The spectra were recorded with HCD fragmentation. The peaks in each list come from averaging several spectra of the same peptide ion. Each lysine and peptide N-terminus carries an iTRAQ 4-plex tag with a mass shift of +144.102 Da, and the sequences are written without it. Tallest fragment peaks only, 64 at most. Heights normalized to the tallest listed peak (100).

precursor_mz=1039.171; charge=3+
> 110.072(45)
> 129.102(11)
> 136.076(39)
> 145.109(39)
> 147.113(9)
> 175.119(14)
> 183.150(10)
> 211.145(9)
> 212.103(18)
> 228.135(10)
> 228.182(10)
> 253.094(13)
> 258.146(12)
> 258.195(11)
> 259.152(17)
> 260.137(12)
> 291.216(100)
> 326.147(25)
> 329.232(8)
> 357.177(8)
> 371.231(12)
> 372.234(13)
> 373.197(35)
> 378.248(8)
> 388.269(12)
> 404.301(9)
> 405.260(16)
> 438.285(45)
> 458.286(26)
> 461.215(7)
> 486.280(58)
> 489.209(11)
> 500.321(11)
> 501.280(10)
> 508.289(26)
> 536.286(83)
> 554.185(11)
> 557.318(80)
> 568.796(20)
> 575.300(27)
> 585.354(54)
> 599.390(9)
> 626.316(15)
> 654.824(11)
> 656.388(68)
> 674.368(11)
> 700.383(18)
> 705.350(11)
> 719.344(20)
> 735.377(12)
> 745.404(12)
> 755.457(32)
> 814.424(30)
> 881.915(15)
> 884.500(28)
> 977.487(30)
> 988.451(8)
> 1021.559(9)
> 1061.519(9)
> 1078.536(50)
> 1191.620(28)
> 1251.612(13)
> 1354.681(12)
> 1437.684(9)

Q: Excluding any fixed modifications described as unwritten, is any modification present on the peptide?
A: Nope.

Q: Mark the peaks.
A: 291.216 = y1, 438.285 = y2, 585.354 = y3, 700.383 = y4, 814.424 = y5, 977.487 = y6, 1078.536 = y7, 1191.620 = y8, 1354.681 = y9, 259.152 = b1, 373.197 = b2, 486.280 = b3, 557.318 = b4, 656.388 = b5, 755.457 = b6, 884.500 = b7, 1021.559 = b8, 568.796 = b9^2+, 1061.519 = y7-NH3, 458.286 = a3, 212.103 = PN internal, 228.135 = NI internal, 253.094 = HD internal, 326.147 = PNN internal, 489.209 = PNNY internal, 110.072 = H immonium, 136.076 = Y immonium, 145.109 = tag ion

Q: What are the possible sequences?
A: NNIAVVEHDNGEPNNYLTYNDFFK
Reliability: confident